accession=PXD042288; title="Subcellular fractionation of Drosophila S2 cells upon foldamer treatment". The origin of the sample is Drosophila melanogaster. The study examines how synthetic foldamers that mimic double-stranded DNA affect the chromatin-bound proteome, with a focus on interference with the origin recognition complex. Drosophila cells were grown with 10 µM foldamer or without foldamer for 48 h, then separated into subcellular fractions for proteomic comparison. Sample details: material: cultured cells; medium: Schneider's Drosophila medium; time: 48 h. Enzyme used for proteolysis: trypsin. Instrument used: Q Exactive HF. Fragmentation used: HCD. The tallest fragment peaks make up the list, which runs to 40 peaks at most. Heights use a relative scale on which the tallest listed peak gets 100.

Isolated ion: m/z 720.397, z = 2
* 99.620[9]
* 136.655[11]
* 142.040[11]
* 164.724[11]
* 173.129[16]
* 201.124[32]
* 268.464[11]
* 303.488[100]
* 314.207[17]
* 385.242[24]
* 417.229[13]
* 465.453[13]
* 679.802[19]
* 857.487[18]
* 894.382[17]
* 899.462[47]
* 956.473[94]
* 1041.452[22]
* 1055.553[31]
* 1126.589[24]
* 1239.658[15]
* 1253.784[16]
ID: TVLAVGPAAAADIDR
Match confidence: 0.90
Molecular formula: C62H106N18O21
Theoretical neutral mass: 1438.7780 Da
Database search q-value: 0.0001
Species: Drosophila melanogaster
Precursor neutral mass: 1438.779 Da
Residues whose order the peaks leave open: T1-V2, P7-R15
Marked peaks:
* 99.620[9] "n/a"
* 136.655[11] "n/a"
* 142.040[11] "n/a"
* 164.724[11] "n/a"
* 173.129[16] "a2"
* 201.124[32] "b2"
* 268.464[11] "n/a"
* 303.488[100] "n/a"
* 314.207[17] "b3"
* 385.242[24] "b4"
* 417.229[13] "n/a"
* 465.453[13] "n/a"
* 679.802[19] "n/a"
* 857.487[18] "n/a"
* 894.382[17] "n/a"
* 899.462[47] "y9"
* 956.473[94] "y10"
* 1041.452[22] "n/a"
* 1055.553[31] "y11"
* 1126.589[24] "y12"
* 1239.658[15] "y13"
* 1253.784[16] "n/a"